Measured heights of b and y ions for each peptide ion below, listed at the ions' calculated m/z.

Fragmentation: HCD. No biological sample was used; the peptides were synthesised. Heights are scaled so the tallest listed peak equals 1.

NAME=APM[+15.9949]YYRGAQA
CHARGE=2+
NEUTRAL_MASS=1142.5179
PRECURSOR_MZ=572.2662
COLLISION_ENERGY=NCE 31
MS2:
169.097:0.110 b2
218.114:0.050 y2
316.133:0.050 b3
428.195:0.060 b7++
463.713:0.020 b8++
488.221:0.020 y8++
502.273:0.100 y5
527.742:0.080 b9++
536.748:1.000 y9++
665.337:0.260 y6
828.400:0.790 y7
855.382:0.070 b7
926.419:0.080 b8
975.435:0.460 y8
1072.488:0.040 y9

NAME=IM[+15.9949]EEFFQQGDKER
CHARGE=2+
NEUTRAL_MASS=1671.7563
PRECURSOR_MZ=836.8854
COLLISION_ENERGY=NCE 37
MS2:
175.119:0.440 y1
261.127:0.480 b2
304.162:0.140 y2
390.169:0.300 b3
432.257:0.860 y3
504.249:0.080 y8++
519.212:0.130 b4
547.283:0.090 y4
577.783:0.050 y9++
604.305:0.480 y5
706.826:0.070 y11++
732.363:0.430 y6
860.422:0.590 y7
1007.490:1.000 y8
1154.559:0.800 y9
1283.601:0.290 y10
1412.644:0.580 y11

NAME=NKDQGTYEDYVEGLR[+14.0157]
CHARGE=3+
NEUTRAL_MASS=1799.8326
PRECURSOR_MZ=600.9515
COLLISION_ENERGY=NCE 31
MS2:
189.135:0.110 y1
243.145:0.040 b2
294.179:0.050 y5++
302.219:0.020 y2
358.172:0.040 b3
359.240:0.420 y3
375.711:0.030 y6++
468.707:0.010 b8++
486.231:0.050 b4
488.283:1.000 y4
526.220:0.070 b9++
543.252:0.030 b5
587.351:0.630 y5
644.300:0.110 b6
750.414:0.250 y6
807.363:0.100 b7
865.441:0.360 y7
936.406:0.050 b8
994.484:0.140 y8
1051.433:0.330 b9
1157.547:0.040 y9
1214.496:0.120 b10

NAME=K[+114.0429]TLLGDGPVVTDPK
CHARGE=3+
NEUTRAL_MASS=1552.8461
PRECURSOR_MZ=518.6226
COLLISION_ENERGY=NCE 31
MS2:
147.113:0.050 y1
244.166:1.000 y2
344.193:0.040 b2
359.193:0.040 y3
371.708:0.020 b6++
378.219:0.090 y7++
400.219:0.020 b7++
406.729:0.020 y8++
448.745:0.040 b8++
457.277:0.140 b3
460.240:0.210 y4
498.280:0.010 b9++
559.309:0.490 y5
570.361:0.100 b4
627.382:0.050 b5
658.377:0.230 y6
742.409:0.050 b6
755.430:0.090 y7
799.431:0.330 b7
812.451:0.040 y8
927.478:0.010 y9
984.500:0.020 y10
995.552:0.070 b9

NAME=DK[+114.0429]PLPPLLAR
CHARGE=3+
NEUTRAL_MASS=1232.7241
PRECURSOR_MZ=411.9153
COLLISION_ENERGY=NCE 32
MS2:
175.119:0.180 y1
246.156:0.050 y2
285.192:0.100 y5++
333.184:0.040 b5++
333.719:0.160 y6++
358.172:0.100 b2
359.240:0.220 y3
455.225:0.070 b3
472.324:0.230 y4
568.309:0.350 b4
569.377:1.000 y5
665.362:0.050 b5
666.430:0.220 y6
762.414:0.010 b6

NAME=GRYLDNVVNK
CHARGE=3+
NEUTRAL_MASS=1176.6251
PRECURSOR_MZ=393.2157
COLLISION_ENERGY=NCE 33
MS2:
147.113:0.440 y1
214.130:0.400 b2
230.150:0.030 y4++
261.156:0.920 y2
360.224:0.900 y3
377.193:0.600 b3
459.293:0.160 y4
490.277:0.350 b4
573.336:0.080 y5
605.304:1.000 b5
688.362:0.020 y6
719.347:0.790 b6
818.416:0.020 b7

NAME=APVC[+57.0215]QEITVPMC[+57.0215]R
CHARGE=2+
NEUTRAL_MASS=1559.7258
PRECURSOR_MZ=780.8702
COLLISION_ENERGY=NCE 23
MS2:
169.097:0.040 b2
268.166:0.040 b3
428.196:0.080 b4
556.255:0.080 b5
563.243:1.000 y4
647.291:0.080 y10++
662.311:0.120 y5
685.297:0.120 b6
745.352:0.200 y12++
763.359:0.320 y6
798.381:0.160 b7
876.443:0.240 y7
899.429:0.080 b8
998.498:0.320 b9
1005.486:0.120 y8
1133.544:0.120 y9
1293.575:0.120 y10
1392.643:0.040 y11

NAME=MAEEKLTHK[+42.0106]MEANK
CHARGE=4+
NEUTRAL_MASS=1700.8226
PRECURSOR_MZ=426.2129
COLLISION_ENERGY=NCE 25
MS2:
147.113:0.050 y1
203.085:0.030 b2
332.193:0.040 y3
381.694:0.050 y6++
450.224:0.030 y7++
457.575:0.060 y11+++
461.235:0.050 y4
500.589:0.070 y12+++
500.748:0.060 y8++
524.268:1.000 y13+++
555.784:0.030 b9++
557.290:0.060 y9++
592.276:0.070 y5
621.337:0.050 y10++
685.858:0.110 y11++
750.380:0.020 y12++
762.381:0.040 y6